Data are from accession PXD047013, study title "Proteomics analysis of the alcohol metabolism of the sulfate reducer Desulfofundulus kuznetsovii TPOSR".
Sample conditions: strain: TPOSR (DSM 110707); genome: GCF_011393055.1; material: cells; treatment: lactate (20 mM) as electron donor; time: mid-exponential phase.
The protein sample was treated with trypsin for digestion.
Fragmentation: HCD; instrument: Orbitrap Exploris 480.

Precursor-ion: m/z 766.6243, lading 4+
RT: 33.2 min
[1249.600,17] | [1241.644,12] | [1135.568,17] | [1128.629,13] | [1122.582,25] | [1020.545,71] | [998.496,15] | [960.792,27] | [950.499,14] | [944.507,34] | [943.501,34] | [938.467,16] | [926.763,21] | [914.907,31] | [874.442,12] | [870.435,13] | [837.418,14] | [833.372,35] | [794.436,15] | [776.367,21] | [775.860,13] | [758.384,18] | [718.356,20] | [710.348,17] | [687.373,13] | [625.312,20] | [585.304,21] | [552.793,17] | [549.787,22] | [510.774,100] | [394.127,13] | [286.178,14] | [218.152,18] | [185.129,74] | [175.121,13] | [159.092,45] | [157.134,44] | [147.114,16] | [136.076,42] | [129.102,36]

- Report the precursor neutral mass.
  3062.468 Da = 4 × (m/z − 1.00728).

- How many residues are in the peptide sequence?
  Number of residues: 26.

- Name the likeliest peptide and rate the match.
  IATPLRDPEEIYDDWNDPEVDKAYAK
Match confidence: 99%
Competing matches: nothing close

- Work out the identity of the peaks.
  129.102: y1-H2O, 136.076: immonium Y, 147.114: y1, 157.134: a2, 159.092: immonium W, 185.129: b2, 218.152: y2, 286.178: b3, 394.127: internal-YDD, 510.774: y9²⁺, 552.793: b10-H2O²⁺, 625.312: y11²⁺, 718.356: y12²⁺, 775.860: y13²⁺, 776.367: y13²⁺+i, 794.436: y7, 833.372: y14²⁺, 914.907: y15²⁺, 926.763: y23³⁺, 1020.545: y9, 1122.582: b10, 1135.568: y10, 1249.600: y11